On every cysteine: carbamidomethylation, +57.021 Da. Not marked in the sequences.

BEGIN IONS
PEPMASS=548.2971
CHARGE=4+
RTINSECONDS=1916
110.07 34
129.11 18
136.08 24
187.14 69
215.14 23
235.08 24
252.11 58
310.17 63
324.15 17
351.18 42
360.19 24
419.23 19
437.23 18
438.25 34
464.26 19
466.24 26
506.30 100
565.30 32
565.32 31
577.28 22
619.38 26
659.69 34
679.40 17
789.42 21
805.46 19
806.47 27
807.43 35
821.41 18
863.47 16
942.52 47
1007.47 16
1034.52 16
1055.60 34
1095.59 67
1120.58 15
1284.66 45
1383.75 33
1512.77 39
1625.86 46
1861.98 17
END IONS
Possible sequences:
1) TLNHVLEVNDLHWIPVYK	99%
Elemental formula: C103H156N26O27
Theoretical neutral mass: 2189.1633 Da
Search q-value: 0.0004
From protein: phosphoglycerate mutase (2,3-diphosphoglycerate-dependent) (TASK_LOCUS4443, A0A0R3W3E9)
Stretches of unproven order: T1-L2, N9-D10, P15-V16, Y17-K18
Fragment matches: 310.17 is y2 +YK, 506.30 is y4 +PV, 619.38 is y5 +I, 805.46 is y6 +W, 942.52 is y7 +H, 1055.60 is y8 +L, 1284.66 is y10 +ND, 1383.75 is y11 +V, 1512.77 is y12 +E, 1625.86 is y13 +L, 1861.98 is y15 +HV, 215.14 is b2 +TL, 466.24 is b4 +NH, 565.32 is b5 +V, 807.43 is b7 +LE, 789.42 is b7-H2O, 187.14 is a2, 1095.59 is parent^2, 252.11 is internal NH, 351.18 is internal NHV, 360.19 is internal PVY, 464.26 is internal LNHV, 110.07 is imm(H), 136.08 is imm(Y)

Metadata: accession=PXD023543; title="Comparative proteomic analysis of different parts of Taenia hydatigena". Material from Taenia hydatigena was analysed. Cleavage enzyme: trypsin. MS/MS acquired on TripleTOF 5600.